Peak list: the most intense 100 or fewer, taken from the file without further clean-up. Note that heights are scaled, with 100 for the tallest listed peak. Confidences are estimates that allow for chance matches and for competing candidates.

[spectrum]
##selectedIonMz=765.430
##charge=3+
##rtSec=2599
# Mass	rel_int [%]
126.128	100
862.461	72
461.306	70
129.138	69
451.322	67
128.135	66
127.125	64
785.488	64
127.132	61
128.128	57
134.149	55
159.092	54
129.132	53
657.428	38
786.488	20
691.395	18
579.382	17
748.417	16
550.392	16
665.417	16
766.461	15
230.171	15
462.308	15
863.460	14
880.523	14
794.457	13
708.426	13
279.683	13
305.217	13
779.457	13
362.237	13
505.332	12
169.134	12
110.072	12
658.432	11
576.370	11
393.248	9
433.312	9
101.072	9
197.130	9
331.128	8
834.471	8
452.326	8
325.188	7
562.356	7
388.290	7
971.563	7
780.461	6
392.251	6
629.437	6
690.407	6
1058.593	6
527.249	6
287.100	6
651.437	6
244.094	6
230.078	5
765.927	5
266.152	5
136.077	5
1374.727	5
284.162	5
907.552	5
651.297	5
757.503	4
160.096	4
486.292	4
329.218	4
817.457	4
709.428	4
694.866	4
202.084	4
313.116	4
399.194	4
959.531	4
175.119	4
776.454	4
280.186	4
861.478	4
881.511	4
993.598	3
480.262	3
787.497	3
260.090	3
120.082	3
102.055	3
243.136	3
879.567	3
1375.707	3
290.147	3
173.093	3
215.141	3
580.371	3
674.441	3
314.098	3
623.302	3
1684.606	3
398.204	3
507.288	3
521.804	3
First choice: (tmtpro)-GVPVQWADGSLTAEQK(tmtpro) (near certain, 99%)
Molecular formula: C90[13C]14H166N22[15N]4O31
Theoretical neutral mass: 2293.2563 Da
Cleavages seen: 10 of 15
Source protein: Junctional cadherin 5-associated protein (Jcad, Q5DTX6)
Position in protein: 925-940
Organism: Mus musculus
Precursor neutral mass: 2293.268 Da
Order not fixed by the main ion series: P3-V4, A7-S10, L11-T12
Peak assignments:
m/z 101.072: Q immonium
m/z 102.055: E immonium
m/z 126.128: tag reporter
m/z 127.125: tag reporter
m/z 127.132: tag reporter
m/z 128.128: tag reporter
m/z 128.135: tag reporter
m/z 129.132: tag reporter
m/z 129.138: tag reporter
m/z 134.149: tag reporter
m/z 159.092: W immonium
m/z 160.096: W immonium isotope
m/z 169.134: VP-CO internal
m/z 173.093: TA internal
m/z 197.130: VP internal
m/z 215.141: LT internal
m/z 244.094: ADG internal
m/z 260.090: DGS internal
m/z 305.217: cleaved tag
m/z 325.188: PVQ internal
m/z 331.128: ADGS internal
m/z 362.237: b1
m/z 433.312: a2
m/z 451.322: y1
m/z 452.326: y1 isotope
m/z 461.306: b2
m/z 462.308: b2 isotope
m/z 562.356: y2-NH3
m/z 579.382: y2
m/z 629.437: a4
m/z 657.428: b4
m/z 658.432: b4 isotope
m/z 690.407: y3-H2O
m/z 691.395: y3-NH3
m/z 708.426: y3
m/z 709.428: y3 isotope
m/z 779.457: y4
m/z 780.461: y4 isotope
m/z 785.488: b5
m/z 786.488: b5 isotope
m/z 787.497: b5 2nd isotope
m/z 971.563: b6
m/z 993.598: y6

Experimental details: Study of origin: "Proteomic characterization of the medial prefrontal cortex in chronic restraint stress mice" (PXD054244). The sample was obtained from Mus musculus. Sample conditions: material: medial prefrontal cortex. The digesting enzyme was trypsin. These spectra were measured on Orbitrap Fusion Lumos.